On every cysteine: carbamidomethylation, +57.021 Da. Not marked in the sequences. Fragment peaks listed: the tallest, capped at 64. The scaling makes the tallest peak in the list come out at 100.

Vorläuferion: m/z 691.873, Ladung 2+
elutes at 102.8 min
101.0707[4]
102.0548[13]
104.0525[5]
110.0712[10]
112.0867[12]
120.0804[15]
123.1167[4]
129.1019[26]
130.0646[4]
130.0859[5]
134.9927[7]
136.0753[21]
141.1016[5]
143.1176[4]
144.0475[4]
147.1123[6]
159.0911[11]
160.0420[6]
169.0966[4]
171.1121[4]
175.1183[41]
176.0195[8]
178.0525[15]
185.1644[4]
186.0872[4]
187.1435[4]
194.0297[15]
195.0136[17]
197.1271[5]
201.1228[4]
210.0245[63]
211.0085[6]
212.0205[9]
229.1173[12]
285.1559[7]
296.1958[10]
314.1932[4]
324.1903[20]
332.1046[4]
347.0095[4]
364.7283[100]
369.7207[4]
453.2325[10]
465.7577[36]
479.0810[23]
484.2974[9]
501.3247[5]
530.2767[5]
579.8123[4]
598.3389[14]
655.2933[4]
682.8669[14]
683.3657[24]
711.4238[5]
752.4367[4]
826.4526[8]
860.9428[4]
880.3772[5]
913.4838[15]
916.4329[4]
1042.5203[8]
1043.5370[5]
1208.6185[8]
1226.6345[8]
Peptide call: [-17.0265]-QLVESDINGLRR
Conf.: tentative
Alternatives: [-17.0265]-QLVESDLNGLRR (tentative)
Interpreted peaks for the leading candidate:
ion	m/z
y1	175.1183
y4	501.3247
y6++	364.7283
y8++	465.7577
y9++	530.2767
y10++	579.8123
b3	324.1903
b4	453.2325
b6	655.2933
b11	1208.6185
y2-NH3	314.1932
y4-NH3	484.2974
y5-NH3	598.3389
y6-NH3	711.4238
y7-NH3	826.4526
y8-NH3	913.4838
y9-NH3	1042.5203
a2	197.1271
a3	296.1958
parent-H2O++	682.8669
GL-CO internal	143.1176
GL internal	171.1121
VE-CO internal	201.1228
VE internal	229.1173
ING internal	285.1559
ESD internal	332.1046
immonium Q	101.0707
immonium E	102.0548
immonium R-NH3	112.0867

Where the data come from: Species listed for the study: Homo sapiens and Mus musculus. enzyme=trypsin. Measurements were performed with Q Exactive as the instrument.